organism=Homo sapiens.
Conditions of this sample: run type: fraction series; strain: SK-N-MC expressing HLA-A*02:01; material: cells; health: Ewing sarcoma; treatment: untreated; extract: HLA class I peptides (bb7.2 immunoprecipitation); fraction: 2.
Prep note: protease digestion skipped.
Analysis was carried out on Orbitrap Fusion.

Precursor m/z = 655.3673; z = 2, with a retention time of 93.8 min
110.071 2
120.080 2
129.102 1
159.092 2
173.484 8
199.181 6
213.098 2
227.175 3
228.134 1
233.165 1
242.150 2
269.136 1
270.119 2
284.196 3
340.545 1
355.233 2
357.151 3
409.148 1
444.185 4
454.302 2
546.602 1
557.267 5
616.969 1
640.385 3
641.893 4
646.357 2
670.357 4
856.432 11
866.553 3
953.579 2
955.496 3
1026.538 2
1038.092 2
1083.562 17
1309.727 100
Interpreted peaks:
| m/z | ion |
|---|---|
| 213.098 | y(2) |
| 270.119 | y(3) |
| 357.151 | y(4) |
| 444.185 | y(5) |
| 557.267 | y(6) |
| 670.357 | y(7) |
| 856.432 | y(8) |
| 955.496 | y(9) |
| 1026.538 | y(10) |
| 1083.562 | y(11) |
| 227.175 | b(2) |
| 284.196 | b(3) |
| 355.233 | b(4) |
| 454.302 | b(5) |
| 640.385 | b(6) |
| 866.553 | b(8) |
| 953.579 | b(9) |
| 199.181 | a(2) |
| 646.357 | p-18^2+ |
| 1309.727 | p |
| 228.134 | internal GAV |
| 242.150 | internal LGA |
| 110.071 | imm(H) |
| 159.092 | imm(W) |
Possible sequences:
1. LLGAVWLLSSGHG (0.99)
Calculated monoisotopic mass: 1308.7190 Da
Precursor mass error: +0.8 ppm
Neutral mass: 1308.720 Da